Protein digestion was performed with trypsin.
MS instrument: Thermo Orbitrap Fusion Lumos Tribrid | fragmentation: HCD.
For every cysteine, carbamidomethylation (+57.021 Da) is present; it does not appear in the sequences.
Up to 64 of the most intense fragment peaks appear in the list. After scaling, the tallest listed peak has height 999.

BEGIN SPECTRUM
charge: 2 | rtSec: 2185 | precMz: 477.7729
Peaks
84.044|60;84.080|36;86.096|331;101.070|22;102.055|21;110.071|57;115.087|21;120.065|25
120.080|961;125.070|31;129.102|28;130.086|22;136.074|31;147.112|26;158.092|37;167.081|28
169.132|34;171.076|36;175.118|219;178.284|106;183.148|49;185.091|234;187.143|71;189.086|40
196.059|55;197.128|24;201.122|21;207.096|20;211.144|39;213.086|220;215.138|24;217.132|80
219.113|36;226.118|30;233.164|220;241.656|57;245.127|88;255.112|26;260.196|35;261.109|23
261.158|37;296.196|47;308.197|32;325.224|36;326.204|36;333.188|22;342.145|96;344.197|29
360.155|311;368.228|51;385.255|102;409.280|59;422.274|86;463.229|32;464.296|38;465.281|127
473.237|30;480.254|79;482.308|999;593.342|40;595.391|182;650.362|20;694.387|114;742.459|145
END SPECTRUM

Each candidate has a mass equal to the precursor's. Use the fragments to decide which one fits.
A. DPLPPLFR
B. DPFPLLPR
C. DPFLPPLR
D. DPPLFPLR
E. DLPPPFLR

(C)
Matched b and y ions per candidate: 3 for A, 6 for B, 9 for C, 4 for D and 1 for E.

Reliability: secure, 99%
Fragment ions: y1 = 175.118 | y3 = 385.255 | y4 = 482.308 | y4(2+) = 241.656 | y5 = 595.391 | y6 = 742.459 | b2 = 213.086 | b3 = 360.155 | b4 = 473.237 | y1-NH3 = 158.092 | y3-NH3 = 368.228 | y4-H2O = 464.296 | y4-NH3 = 465.281 | b3-H2O = 342.145 | a2 = 185.091 | internal LP-CO = 183.148 | internal LP = 211.144 | internal PF-CO = 217.132 | internal FL-CO = 233.164 | internal PF = 245.127 | internal FL = 261.158 | internal LPP = 308.197 | imm(L/I) = 86.096 | imm(F) = 120.080